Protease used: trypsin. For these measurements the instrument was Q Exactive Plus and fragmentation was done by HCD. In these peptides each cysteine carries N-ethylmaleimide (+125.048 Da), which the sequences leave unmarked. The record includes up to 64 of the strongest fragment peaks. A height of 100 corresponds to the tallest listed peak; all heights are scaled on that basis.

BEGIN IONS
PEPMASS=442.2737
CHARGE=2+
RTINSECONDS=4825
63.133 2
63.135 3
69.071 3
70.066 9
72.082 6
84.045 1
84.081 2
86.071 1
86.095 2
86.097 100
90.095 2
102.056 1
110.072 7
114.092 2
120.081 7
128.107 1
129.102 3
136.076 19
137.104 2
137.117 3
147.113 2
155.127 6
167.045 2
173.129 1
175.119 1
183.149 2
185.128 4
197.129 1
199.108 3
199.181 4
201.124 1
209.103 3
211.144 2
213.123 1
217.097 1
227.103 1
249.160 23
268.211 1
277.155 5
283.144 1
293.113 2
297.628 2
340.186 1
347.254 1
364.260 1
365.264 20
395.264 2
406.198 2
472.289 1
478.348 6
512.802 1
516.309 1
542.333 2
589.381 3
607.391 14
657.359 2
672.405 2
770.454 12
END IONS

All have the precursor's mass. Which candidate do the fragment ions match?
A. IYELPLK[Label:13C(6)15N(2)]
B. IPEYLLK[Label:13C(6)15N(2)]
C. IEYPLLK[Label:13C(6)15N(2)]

Pick A, IYELPLK[Label:13C(6)15N(2)]. Per candidate, the matched b and y ions number 8 for A, 5 for B and 5 for C.

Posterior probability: 99%
Matched peaks: y1 155.127, y2 268.211, y3 365.264, y4 478.348, y5 607.391, y6 770.454, b2 277.155, b3 406.198, y1-H2O 137.117, y3-H2O 347.254, y5-H2O 589.381, a2 249.160, internal LP-CO 183.149, internal LP 211.144, internal YE 293.113, internal ELP 340.186, immonium P 70.066, immonium E-H2O 84.045, immonium L/I 86.097, immonium E 102.056, immonium Y 136.076